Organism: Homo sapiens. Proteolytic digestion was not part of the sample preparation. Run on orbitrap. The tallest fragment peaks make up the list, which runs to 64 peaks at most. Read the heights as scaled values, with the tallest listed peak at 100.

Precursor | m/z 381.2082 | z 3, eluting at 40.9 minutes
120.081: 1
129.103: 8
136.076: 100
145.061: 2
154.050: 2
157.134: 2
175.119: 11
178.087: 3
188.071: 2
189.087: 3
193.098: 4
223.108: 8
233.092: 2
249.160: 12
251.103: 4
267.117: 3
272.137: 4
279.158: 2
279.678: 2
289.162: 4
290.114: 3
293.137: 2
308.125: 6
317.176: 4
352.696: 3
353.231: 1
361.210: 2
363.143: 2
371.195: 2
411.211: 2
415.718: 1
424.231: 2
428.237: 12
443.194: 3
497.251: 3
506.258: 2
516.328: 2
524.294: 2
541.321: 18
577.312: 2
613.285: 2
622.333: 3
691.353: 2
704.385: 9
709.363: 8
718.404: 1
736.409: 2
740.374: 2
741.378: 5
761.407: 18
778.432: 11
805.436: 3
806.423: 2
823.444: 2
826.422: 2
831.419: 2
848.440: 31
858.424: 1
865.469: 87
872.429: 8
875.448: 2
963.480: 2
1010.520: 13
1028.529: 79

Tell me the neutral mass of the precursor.
It comes to 1140.603 Da, via (m/z − 1.00728) × 3.

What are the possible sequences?
IYSGYIRNR 99%

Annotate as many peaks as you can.
136.08 -> immonium Y | 145.06 -> int SG | 175.12 -> y1 | 223.11 -> int YS-CO | 233.09 -> int YS-H2O | 249.16 -> a2 | 251.10 -> int YS | 272.14 -> y2-NH3 | 279.68 -> y4^2 | 289.16 -> y2 | 290.11 -> int YSG-H2O | 308.13 -> int YSG | 352.70 -> y5-NH3^2 | 361.21 -> y5^2 | 424.23 -> y7-H2O^2 | 428.24 -> y3-NH3 | 506.26 -> y8-NH3^2 | 541.32 -> y4-NH3 | 704.39 -> y5-NH3 | 761.41 -> y6-NH3 | 778.43 -> y6 | 848.44 -> y7-NH3 | 865.47 -> y7 | 1010.52 -> y8-H2O | 1028.53 -> y8

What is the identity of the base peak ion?
m/z 136.076 corresponds to immonium Y, i.e. the immonium ion of tyrosine.